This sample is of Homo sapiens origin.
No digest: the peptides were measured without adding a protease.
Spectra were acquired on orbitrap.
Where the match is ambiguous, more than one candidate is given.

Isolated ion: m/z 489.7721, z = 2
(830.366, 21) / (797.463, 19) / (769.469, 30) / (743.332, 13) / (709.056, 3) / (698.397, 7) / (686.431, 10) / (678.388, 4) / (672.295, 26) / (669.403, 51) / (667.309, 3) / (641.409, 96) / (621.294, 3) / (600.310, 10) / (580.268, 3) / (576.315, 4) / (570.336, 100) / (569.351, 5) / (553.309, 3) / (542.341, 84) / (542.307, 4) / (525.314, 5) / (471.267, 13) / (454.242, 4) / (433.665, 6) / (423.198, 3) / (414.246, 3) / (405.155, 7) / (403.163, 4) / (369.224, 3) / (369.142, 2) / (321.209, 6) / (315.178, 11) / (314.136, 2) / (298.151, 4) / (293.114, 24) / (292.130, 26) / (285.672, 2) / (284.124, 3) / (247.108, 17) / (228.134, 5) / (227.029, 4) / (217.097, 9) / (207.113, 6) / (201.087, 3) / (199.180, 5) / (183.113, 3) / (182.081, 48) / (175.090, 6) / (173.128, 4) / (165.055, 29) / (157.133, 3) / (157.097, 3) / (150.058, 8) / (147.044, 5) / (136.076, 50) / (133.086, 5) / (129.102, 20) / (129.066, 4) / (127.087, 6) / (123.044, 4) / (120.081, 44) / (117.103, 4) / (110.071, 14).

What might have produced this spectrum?
GTRVGVVQY
Match confidence: high
Other possibilities: none close

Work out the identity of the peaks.
136.08	Y immonium
182.08	y1
285.67	b6²⁺
292.13	y2-H2O
293.11	y2-NH3
298.15	b3-NH3
315.18	b3
414.25	b4
454.24	b5-NH3
471.27	b5
542.34	a6
553.31	b6-NH3
570.34	b6
641.41	a7
669.40	b7
769.47	a8
797.46	b8

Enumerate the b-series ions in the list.
b3, b4, b5, b6, b7 and b8.